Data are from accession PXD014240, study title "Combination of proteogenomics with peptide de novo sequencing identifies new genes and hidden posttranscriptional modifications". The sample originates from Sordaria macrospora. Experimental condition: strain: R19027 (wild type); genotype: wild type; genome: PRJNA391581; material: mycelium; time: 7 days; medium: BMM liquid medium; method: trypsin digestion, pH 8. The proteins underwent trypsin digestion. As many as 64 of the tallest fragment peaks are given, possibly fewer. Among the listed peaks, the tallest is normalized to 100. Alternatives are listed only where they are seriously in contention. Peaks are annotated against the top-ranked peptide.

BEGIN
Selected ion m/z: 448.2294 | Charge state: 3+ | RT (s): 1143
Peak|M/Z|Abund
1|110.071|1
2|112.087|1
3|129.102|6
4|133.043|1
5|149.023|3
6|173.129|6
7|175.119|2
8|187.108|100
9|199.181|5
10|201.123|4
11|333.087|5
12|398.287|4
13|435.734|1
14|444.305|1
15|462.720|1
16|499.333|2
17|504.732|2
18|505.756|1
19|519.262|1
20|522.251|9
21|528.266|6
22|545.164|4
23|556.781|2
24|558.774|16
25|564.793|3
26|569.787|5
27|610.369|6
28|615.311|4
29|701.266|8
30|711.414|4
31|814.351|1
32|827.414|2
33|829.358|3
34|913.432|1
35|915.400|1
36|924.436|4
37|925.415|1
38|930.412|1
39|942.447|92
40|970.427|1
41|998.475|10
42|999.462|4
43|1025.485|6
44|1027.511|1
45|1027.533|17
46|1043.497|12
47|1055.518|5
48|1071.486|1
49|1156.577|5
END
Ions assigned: 112.09 = immonium R-17, 133.04 = immonium C(cam), 187.11 = y2, 333.09 = internal DC[Carbamidomethyl]G, 398.29 = b3, 462.72 = b8-18^2, 519.26 = b9-18^2, 528.27 = b9^2, 545.16 = internal PDC[Carbamidomethyl]GD, 569.79 = b10-18^2, 610.37 = b5, 615.31 = y11^2, 827.41 = b7, 924.44 = b8-18, 925.42 = b8-17, 942.45 = b8, 1027.53 = a9, 1055.52 = b9, 1156.58 = b10
Best candidate: LKRPDC[Carbamidomethyl]GDITPA, 98%
Modifications: carbamidomethylation on C6
Calculated mass: 1341.6711 Da
Bond coverage: 7 of 11
Source protein: Trehalase (SMACR_00220, A0A8S9A3Y8)
Location: 634-645